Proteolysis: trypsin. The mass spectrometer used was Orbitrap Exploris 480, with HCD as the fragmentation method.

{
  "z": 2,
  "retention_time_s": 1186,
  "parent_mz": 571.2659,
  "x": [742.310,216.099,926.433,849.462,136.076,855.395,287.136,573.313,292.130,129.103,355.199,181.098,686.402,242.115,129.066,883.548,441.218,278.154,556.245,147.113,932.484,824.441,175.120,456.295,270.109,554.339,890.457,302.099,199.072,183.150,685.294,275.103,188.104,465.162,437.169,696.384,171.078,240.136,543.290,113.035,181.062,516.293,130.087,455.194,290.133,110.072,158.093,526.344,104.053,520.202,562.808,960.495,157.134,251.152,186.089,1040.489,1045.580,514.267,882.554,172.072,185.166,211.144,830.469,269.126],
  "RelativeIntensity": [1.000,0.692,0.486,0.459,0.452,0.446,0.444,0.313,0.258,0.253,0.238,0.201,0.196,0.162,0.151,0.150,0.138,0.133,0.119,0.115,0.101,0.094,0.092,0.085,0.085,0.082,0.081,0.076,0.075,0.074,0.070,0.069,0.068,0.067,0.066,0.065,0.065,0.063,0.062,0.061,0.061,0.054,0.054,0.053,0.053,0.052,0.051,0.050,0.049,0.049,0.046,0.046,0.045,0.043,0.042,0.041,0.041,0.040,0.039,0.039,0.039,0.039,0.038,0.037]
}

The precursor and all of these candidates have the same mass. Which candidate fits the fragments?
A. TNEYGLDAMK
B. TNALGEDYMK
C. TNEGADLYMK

Candidate B, TNALGEDYMK. How many b and y ions does each candidate match? 5 for A, 10 for B and 6 for C.

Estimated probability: 99%
Peak labels: 147.113 = y1, 278.154 = y2, 441.218 = y3, 556.245 = y4, 685.294 = y5, 742.310 = y6, 855.395 = y7, 926.433 = y8, 216.099 = b2, 287.136 = b3, 129.103 = y1-H2O, 130.087 = y1-NH3, 199.072 = b2-NH3, 269.126 = b3-H2O, 270.109 = b3-NH3, 188.104 = a2, 158.093 = internal NA-CO, 186.089 = internal NA, 302.099 = internal GED, 465.162 = internal GEDY, 104.053 = imm(M), 136.076 = imm(Y)